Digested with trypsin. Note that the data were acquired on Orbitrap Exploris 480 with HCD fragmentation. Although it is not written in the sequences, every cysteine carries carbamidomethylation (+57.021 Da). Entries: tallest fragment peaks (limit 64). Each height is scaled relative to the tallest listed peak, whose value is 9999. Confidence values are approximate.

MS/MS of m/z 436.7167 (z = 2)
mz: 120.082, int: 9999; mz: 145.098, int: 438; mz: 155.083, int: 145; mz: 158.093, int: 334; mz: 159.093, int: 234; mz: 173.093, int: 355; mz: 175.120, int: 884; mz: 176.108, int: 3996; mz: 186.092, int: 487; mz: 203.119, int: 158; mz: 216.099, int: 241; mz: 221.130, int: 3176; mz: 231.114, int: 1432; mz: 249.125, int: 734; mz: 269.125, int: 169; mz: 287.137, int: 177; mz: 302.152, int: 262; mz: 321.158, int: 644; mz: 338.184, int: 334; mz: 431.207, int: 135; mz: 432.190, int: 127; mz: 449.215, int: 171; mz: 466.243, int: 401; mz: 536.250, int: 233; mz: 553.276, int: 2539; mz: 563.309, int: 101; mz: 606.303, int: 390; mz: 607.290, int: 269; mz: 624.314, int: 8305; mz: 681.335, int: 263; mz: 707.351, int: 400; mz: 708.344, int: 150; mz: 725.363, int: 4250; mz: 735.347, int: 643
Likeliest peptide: FTASQYR
Chance of being right: 99%
Precursor error: +0.0 ppm
Measured neutral mass: 871.419 Da
Stretches of unproven order: none
Labelled peaks:
mz: 120.082, int: 9999, ion: immonium F; mz: 145.098, int: 438, ion: internal-TA-CO; mz: 155.083, int: 145, ion: internal-TA-H2O; mz: 158.093, int: 334, ion: y1-NH3+; mz: 159.093, int: 234, ion: ?; mz: 173.093, int: 355, ion: internal-TA; mz: 175.120, int: 884, ion: y1+; mz: 176.108, int: 3996, ion: ?; mz: 186.092, int: 487, ion: ?; mz: 203.119, int: 158, ion: ?; mz: 216.099, int: 241, ion: internal-SQ; mz: 221.130, int: 3176, ion: a2+; mz: 231.114, int: 1432, ion: b2-H2O+; mz: 249.125, int: 734, ion: b2+; mz: 269.125, int: 169, ion: internal-ASQ-H2O; mz: 287.137, int: 177, ion: internal-ASQ; mz: 302.152, int: 262, ion: b3-H2O+; mz: 321.158, int: 644, ion: y2-NH3+; mz: 338.184, int: 334, ion: y2+; mz: 431.207, int: 135, ion: ?; mz: 432.190, int: 127, ion: ?; mz: 449.215, int: 171, ion: y3-NH3+; mz: 466.243, int: 401, ion: y3+; mz: 536.250, int: 233, ion: y4-NH3+; mz: 553.276, int: 2539, ion: y4+; mz: 563.309, int: 101, ion: ?; mz: 606.303, int: 390, ion: y5-H2O+; mz: 607.290, int: 269, ion: y5-NH3+; mz: 624.314, int: 8305, ion: y5+; mz: 681.335, int: 263, ion: ?; mz: 707.351, int: 400, ion: y6-H2O+; mz: 708.344, int: 150, ion: ?; mz: 725.363, int: 4250, ion: y6+; mz: 735.347, int: 643, ion: ?